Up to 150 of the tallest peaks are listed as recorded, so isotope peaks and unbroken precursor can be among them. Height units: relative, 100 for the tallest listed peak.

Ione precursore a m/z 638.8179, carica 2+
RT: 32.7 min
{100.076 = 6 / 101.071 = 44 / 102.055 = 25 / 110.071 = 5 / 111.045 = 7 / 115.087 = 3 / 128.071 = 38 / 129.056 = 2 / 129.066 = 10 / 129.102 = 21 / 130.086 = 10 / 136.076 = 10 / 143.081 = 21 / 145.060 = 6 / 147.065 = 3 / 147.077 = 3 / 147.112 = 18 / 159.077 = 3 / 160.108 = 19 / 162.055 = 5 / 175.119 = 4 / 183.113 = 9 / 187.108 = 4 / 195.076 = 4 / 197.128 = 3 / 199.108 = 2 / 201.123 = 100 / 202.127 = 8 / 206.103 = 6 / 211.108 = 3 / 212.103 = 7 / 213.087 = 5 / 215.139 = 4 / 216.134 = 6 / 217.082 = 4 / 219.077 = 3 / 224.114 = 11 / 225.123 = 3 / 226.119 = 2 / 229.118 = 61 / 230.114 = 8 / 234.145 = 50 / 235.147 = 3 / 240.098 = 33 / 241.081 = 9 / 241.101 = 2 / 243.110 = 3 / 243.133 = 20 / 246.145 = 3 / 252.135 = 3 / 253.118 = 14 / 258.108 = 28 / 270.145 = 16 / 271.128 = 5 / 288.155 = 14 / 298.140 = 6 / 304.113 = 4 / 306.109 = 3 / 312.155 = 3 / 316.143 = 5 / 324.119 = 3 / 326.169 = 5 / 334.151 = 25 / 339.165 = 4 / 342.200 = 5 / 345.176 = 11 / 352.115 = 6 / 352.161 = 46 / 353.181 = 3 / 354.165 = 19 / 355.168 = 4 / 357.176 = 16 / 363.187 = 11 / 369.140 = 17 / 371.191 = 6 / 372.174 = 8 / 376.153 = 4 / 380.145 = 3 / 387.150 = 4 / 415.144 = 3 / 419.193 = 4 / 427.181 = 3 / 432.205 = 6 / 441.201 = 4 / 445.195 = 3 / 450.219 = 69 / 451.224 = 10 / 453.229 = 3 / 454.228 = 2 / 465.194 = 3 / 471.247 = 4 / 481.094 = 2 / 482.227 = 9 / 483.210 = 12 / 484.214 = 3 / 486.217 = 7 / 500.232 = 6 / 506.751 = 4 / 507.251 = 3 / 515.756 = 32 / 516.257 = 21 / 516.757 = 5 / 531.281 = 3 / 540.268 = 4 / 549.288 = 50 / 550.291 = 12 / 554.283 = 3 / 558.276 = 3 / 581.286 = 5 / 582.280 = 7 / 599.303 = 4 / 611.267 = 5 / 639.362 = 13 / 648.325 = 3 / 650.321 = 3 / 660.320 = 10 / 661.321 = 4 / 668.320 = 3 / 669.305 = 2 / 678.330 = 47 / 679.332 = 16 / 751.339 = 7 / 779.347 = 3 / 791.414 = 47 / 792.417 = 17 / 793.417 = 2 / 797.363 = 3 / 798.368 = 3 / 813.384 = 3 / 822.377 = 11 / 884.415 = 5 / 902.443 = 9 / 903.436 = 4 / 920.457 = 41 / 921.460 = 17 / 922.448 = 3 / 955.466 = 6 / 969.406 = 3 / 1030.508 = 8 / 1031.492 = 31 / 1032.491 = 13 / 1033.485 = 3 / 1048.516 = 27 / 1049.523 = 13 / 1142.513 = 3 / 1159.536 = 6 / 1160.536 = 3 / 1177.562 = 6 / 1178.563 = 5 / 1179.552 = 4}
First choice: VEQELEVSESK (firm)
Calculated monoisotopic mass: 1275.6194 Da; Intensity explained: 67%; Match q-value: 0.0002; Neutral mass: 1275.621 Da; Order not fixed by the main ion series: none
Fragment ions: 101.071 (immonium Q) | 102.055 (immonium E) | 129.102 (y1-H2O) | 130.086 (y1-NH3) | 147.112 (y1) | 187.108 (VS internal) | 201.123 (a2) | 202.127 (a2 M+1) | 211.108 (b2-H2O) | 215.139 (EL-CO internal) | 216.134 (y2-H2O) | 217.082 (SE internal) | 225.123 (EL-H2O internal) | 229.118 (b2) | 230.114 (EQ-CO internal) | 234.145 (y2) | 235.147 (y2 M+1) | 240.098 (EQ-H2O internal) | 241.101 (EQ-H2O internal M+1) | 243.133 (EL internal) | 258.108 (EQ internal) | 304.113 (SES internal) | 339.165 (b3-H2O) | 342.200 (LEV internal) | 345.176 (y3-H2O) | 353.181 (QEL-H2O internal) | 354.165 (ELE-H2O internal) | 355.168 (ELE-H2O internal M+1) | 357.176 (b3) | 363.187 (y3) | 369.140 (EQE-H2O internal) | 371.191 (QEL internal) | 372.174 (ELE internal) | 387.150 (EQE internal) | 432.205 (y4-H2O) | 445.195 (EVSE internal) | 450.219 (y4) | 451.224 (y4 M+1) | 471.247 (ELEV internal) | 486.217 (b4) | 500.232 (EQEL internal) | 515.756 (y9-H2O++) | 516.257 (y9-H2O++ M+1) | 516.757 (y9-H2O++ M+2) | 531.281 (y5-H2O) | 549.288 (y5) | 550.291 (y5 M+1) | 582.280 (b5-NH3) | 599.303 (b5) | 660.320 (y6-H2O) | 661.321 (y6-H2O M+1) | 678.330 (y6) | 679.332 (y6 M+1) | 791.414 (y7) | 792.417 (y7 M+1) | 793.417 (y7 M+2) | 902.443 (y8-H2O) | 920.457 (y8) | 921.460 (y8 M+1) | 1030.508 (y9-H2O) | 1031.492 (y9-NH3) | 1032.491 (y9-NH3 M+1) | 1033.485 (y9-NH3 M+2) | 1048.516 (y9) | 1049.523 (y9 M+1) | 1177.562 (y10) | 1178.563 (y10 M+1)

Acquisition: Sample source (organism): Drosophila melanogaster. Protease: trypsin. Spectra were recorded on Q Exactive using HCD fragmentation.